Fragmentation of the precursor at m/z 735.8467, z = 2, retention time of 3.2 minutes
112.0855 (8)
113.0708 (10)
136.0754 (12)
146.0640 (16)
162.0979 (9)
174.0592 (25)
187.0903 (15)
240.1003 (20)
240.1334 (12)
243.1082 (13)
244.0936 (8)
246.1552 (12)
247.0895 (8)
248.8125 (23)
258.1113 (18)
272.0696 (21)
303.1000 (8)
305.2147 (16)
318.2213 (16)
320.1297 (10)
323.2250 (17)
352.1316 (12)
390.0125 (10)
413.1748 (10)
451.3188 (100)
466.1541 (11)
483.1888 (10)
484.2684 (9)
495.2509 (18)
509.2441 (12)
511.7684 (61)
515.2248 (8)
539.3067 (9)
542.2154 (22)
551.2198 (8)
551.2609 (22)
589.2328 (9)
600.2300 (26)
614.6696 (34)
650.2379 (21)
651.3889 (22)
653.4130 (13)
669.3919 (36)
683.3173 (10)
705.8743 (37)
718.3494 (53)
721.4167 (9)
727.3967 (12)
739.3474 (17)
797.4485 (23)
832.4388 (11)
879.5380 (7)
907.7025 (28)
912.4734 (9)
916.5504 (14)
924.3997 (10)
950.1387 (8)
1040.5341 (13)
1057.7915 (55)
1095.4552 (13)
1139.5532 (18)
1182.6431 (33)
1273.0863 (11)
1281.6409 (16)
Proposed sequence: (+42.01)-MEQQDQSMK(+304.21)
Estimated confidence: 99%
Lower-ranked matches: nothing close
Calculated mass: 1469.6815 Da | Mass error: -1.8 ppm | Source protein: Solute carrier family 2, facilitated glucose transporter member 5 (SLC2A5, P22732) | Protein's organism: Homo sapiens
Peak annotations: 146.0640 (a1+), 174.0592 (b1+), 303.1000 (b2+), 305.2147 (intact tag), 451.3188 (y1+), 511.7684 (y6-H2O++), 669.3919 (y3+), 797.4485 (y4+), 912.4734 (y5+), 1040.5341 (y6+)

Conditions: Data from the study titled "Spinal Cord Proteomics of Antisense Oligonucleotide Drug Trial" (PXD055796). Sample: Homo sapiens. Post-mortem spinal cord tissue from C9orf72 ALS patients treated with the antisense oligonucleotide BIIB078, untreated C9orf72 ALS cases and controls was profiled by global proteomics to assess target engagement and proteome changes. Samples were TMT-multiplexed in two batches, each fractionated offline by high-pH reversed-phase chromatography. Sample conditions: run type: fraction series; material: spinal cord tissue; extract: high-pH reversed-phase peptide fraction; fraction: 28. The digesting enzyme was trypsin. The measurements used Orbitrap Astral as the mass spectrometer and HCD for fragmentation.